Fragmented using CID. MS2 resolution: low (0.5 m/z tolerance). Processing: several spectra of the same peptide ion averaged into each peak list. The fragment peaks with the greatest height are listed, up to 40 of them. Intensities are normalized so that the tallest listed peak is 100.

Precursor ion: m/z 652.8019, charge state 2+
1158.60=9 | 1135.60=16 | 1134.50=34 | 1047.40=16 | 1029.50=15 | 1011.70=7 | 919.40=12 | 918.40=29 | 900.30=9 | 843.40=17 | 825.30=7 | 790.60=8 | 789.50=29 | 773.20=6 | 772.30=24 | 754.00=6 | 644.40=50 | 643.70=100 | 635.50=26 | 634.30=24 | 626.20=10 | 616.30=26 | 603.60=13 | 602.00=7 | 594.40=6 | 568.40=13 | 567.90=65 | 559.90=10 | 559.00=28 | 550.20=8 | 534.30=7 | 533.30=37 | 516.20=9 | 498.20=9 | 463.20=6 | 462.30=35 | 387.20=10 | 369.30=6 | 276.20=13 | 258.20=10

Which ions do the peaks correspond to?
y2+ +EK = 276.20, y4+ +GE = 462.30, y5+ +A = 533.30, y7+ +QQ = 789.50, y8+ +E = 918.40, y9+ +E = 1047.40, y10+ +S = 1134.50, y10++ = 567.90, y11++ +A = 603.60, b3+ +VAS = 258.20, b4+ +E = 387.20, b5+ +E = 516.20, b7+ +QQ = 772.30, b8+ +A = 843.40, b10+ +GE = 1029.50, b11+ +E = 1158.60, y10-H2O++ = 559.00, y11-H2O++ = 594.40, b4-H2O+ = 369.30, b5-H2O+ = 498.20, b8-H2O+ = 825.30, a6+ = 616.30, prec-H2O++ = 643.70, y4+ isotope = 463.20, y5+ isotope = 534.30, b7+ isotope = 773.20, y7+ isotope = 790.60, y8+ isotope = 919.40, y10+ isotope = 1135.60

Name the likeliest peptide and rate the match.
VASEEQQAGEEK (99%)